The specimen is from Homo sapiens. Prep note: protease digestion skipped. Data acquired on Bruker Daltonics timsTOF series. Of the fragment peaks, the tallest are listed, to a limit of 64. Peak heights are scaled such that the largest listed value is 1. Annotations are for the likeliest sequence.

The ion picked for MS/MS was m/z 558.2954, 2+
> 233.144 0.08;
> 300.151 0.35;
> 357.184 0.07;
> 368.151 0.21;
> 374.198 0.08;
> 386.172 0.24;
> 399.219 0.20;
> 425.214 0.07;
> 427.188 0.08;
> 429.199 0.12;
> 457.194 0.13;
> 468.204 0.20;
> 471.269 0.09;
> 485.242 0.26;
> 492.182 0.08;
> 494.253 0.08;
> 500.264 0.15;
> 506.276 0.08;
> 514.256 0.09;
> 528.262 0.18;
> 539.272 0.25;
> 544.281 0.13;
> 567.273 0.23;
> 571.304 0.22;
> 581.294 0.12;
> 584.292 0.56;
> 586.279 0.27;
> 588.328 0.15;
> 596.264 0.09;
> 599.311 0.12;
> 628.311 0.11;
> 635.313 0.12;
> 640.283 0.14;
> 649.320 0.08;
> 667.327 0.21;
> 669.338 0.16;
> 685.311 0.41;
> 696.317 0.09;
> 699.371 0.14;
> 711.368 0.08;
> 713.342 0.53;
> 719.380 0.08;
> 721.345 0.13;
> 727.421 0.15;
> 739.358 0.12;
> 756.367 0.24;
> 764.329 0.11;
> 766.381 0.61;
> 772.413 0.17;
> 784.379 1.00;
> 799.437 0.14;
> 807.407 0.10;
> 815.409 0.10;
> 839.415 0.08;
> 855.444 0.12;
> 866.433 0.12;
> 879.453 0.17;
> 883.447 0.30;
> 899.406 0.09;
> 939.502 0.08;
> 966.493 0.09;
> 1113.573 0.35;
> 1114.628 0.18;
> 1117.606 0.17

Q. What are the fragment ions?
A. y2 +TL = 233.144, y6 = 588.328, b3 +AEV = 300.151, b4 +V = 399.219, b5 +E = 528.262, b7 +GQ = 713.342, b8 +A = 784.379, b9 +V = 883.447, y6-NH3 = 571.304, y7-H2O = 699.371, b6-H2O = 567.273, b7-NH3 = 696.317, b8-H2O = 766.381, b9-NH3 = 866.433, b10-H2O = 966.493, a5 = 500.264, a9 = 855.444

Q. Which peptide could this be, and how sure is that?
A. AEVVEGQAVTL 99%